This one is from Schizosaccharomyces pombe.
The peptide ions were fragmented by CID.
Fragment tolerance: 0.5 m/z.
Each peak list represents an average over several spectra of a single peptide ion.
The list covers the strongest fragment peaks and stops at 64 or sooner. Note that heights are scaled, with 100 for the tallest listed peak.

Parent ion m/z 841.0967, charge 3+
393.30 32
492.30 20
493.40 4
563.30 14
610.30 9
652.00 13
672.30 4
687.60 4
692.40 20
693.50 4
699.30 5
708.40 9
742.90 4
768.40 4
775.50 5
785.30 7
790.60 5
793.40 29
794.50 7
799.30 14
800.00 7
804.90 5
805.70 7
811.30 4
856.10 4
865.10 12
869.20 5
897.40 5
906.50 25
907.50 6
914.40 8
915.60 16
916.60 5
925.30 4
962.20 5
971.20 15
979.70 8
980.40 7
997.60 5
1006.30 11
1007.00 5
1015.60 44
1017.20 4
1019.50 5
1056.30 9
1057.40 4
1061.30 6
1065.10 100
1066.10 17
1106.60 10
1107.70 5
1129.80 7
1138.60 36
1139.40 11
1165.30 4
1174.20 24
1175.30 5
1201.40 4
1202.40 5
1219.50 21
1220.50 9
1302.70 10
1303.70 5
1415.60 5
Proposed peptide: WTAQNALEM(ox)GTPVSLITEAVFAR (prob. 99%)
Mods: oxidation on M9
Formula: C112H177N29O35S
Share of listed intensity explained: 78%
Protein's organism: Schizosaccharomyces pombe
Labelled peaks: 393.30 is y3; 492.30 is y4; 493.40 is y4 13C; 563.30 is y5; 610.30 is b11²⁺; 652.00 is y12²⁺; 672.30 is b6; 692.40 is y6; 693.50 is y6 13C; 699.30 is b13-H2O²⁺; 708.40 is b13²⁺; 742.90 is b14-H2O²⁺; 768.40 is b7-NH3; 785.30 is b7; 793.40 is y7; 794.50 is y7 13C; 799.30 is b15-H2O²⁺; 865.10 is b16²⁺; 897.40 is b8-NH3; 906.50 is y8; 907.50 is y8 13C; 914.40 is b8; 915.60 is b17²⁺; 971.20 is b18-H2O²⁺; 1015.60 is b19²⁺; 1019.50 is y9; 1056.30 is b20-H2O²⁺; 1065.10 is b20²⁺; 1106.60 is y10; 1107.70 is y10 13C; 1138.60 is b21²⁺; 1174.20 is b22²⁺; 1219.50 is b11; 1220.50 is b11 13C; 1302.70 is y12; 1303.70 is y12 13C; 1415.60 is b13